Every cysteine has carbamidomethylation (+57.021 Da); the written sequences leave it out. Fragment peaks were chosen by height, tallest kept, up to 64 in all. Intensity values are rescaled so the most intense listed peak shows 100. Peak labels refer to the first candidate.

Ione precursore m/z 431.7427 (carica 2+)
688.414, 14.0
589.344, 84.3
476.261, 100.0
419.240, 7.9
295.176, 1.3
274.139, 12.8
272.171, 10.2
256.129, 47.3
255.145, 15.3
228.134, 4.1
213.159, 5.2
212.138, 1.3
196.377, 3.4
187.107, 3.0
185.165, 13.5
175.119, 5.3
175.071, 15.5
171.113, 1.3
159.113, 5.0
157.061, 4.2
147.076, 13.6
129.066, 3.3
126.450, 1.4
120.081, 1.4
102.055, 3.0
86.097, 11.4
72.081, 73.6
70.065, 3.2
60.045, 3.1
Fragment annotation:
  175.12 y_1 +R
  272.17 y_2 +P
  419.24 y_3 +F
  476.26 y_4 +G
  589.34 y_5 +L
  295.18 y_5++
  688.41 y_6 +V
  175.07 b_2 +SS
  274.14 b_3 +V
  255.15 y_2-NH3
  157.06 b_2-H2O
  256.13 b_3-H2O
  60.05 a_1
  147.08 a_2
  159.11 int. SV-CO
  171.11 int. LG
  185.17 int. VL-CO
  187.11 int. SV
  213.16 int. VL
  70.07 Imm-P
  72.08 Imm-V
  86.10 Imm-L/I
  120.08 Imm-F
Rank 1: SSVLGFPR, secure
Precursor error: -0.0 ppm | Intensity explained: 96% | Backbone bonds with an ion: 6 of 7 | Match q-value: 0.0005 | Source protein: 5-methyltetrahydropteroyltriglutamate--homocysteine S-methyltransferase (SMACR_05345, A0A8S8ZWH3) | Protein positions: 4-11 | Organism: Sordaria macrospora | Precursor neutral mass: 861.471 Da | Termini: one end was not made by the enzyme

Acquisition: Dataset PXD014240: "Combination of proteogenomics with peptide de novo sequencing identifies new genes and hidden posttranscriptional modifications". Organism(s): Sordaria macrospora. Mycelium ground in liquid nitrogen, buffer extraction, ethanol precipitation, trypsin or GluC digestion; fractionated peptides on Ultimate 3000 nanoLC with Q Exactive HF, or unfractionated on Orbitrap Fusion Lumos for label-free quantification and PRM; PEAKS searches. Sample details: strain: R19027 (wild type); genotype: wild type; genome: PRJNA391581; material: mycelium; time: 7 days; medium: BMM liquid medium; method: trypsin digestion, pH 8. The digesting enzyme was trypsin.